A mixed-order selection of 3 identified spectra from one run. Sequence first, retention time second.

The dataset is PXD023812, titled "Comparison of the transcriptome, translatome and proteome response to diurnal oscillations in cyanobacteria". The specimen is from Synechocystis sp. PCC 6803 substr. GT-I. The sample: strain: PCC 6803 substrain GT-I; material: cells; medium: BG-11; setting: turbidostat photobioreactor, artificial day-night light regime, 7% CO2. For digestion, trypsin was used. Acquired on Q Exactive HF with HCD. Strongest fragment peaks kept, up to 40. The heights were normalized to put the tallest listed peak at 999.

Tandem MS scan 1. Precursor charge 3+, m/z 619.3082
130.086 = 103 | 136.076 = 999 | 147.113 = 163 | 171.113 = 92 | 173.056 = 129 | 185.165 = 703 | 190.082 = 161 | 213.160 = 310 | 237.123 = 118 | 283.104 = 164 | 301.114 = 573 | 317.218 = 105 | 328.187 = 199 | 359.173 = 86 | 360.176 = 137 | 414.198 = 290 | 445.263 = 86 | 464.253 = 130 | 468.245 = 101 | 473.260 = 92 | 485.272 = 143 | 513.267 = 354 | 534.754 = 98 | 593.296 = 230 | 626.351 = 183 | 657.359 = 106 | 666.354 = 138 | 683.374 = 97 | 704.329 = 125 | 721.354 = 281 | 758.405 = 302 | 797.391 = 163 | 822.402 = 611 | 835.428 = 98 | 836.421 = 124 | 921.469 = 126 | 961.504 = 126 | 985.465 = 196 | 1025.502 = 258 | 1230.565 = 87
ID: N(+0.98)GQIVIGSTYTQEM(+15.99)GLK
P(correct): 0.98
Competing matches: none in contention
What each peak is:
147.11 → y1
317.22 → y3
464.25 → y4
593.30 → y5
721.35 → y6
822.40 → y7
985.47 → y8
1230.57 → y11
173.06 → b2
301.11 → b3
414.20 → b4
513.27 → b5
626.35 → b6
683.37 → b7
130.09 → y1-NH3
657.36 → y6-CH4SO
704.33 → y6-NH3
758.41 → y7-CH4SO
921.47 → y8-CH4SO
534.75 → y9-H2O^2
283.10 → b3-H2O
485.27 → a5
171.11 → IG internal
185.17 → IV-CO internal
213.16 → IV internal
136.08 → immonium Y
Elution time: 45.2 minutes

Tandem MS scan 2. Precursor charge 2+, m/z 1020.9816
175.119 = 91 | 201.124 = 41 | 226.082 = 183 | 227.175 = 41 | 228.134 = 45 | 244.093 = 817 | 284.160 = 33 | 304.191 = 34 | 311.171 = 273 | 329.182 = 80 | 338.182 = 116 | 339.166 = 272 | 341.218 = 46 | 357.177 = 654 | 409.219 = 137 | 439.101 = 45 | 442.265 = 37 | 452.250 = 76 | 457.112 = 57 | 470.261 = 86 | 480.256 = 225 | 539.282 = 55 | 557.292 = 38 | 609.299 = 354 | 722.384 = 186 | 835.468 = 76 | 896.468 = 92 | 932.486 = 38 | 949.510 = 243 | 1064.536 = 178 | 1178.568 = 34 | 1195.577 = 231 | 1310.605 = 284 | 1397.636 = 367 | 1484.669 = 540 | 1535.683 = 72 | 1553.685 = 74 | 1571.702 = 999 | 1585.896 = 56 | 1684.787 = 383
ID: ENILSSSDMDNLIEAAYR
P(correct): 0.99
Competing matches: none in contention
What each peak is:
175.12 → y1
338.18 → y2
409.22 → y3
480.26 → y4
609.30 → y5
722.38 → y6
835.47 → y7
949.51 → y8
1064.54 → y9
1195.58 → y10
1310.61 → y11
1397.64 → y12
1484.67 → y13
1571.70 → y14
1684.79 → y15
244.09 → b2
357.18 → b3
470.26 → b4
557.29 → b5
932.49 → y8-NH3
1553.69 → y14-H2O
226.08 → b2-H2O
339.17 → b3-H2O
452.25 → b4-H2O
539.28 → b5-H2O
329.18 → a3
442.27 → a4
201.12 → LS internal
227.18 → IL internal
228.13 → NI internal
341.22 → NIL internal
Elution time: 59.8 minutes

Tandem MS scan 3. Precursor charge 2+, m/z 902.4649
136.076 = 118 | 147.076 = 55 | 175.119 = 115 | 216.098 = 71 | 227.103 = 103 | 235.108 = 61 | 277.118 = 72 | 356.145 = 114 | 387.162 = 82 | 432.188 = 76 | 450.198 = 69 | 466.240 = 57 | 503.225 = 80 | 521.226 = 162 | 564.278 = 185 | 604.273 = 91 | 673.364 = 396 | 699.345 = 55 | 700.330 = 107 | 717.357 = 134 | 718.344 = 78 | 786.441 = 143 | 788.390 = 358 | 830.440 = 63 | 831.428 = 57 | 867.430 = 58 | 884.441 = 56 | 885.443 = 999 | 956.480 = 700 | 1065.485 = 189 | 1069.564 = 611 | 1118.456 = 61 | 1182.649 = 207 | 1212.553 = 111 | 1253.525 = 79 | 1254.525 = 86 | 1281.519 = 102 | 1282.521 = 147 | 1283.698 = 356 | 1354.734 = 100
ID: AYNTATLIAPN(+0.98)GQELAR
P(correct): 0.99
Competing matches: none in contention
What each peak is:
175.12 → y1
673.36 → y6
788.39 → y7
885.44 → y8
956.48 → y9
1069.56 → y10
1182.65 → y11
1283.70 → y12
1354.73 → y13
235.11 → b2
450.20 → b4
867.43 → y8-H2O
432.19 → b4-H2O
503.23 → b5-H2O
604.27 → b6-H2O
717.36 → b7-H2O
718.34 → b7-NH3
830.44 → b8-H2O
831.43 → b8-NH3
216.10 → NT internal
136.08 → immonium Y
Elution time: 43.0 minutes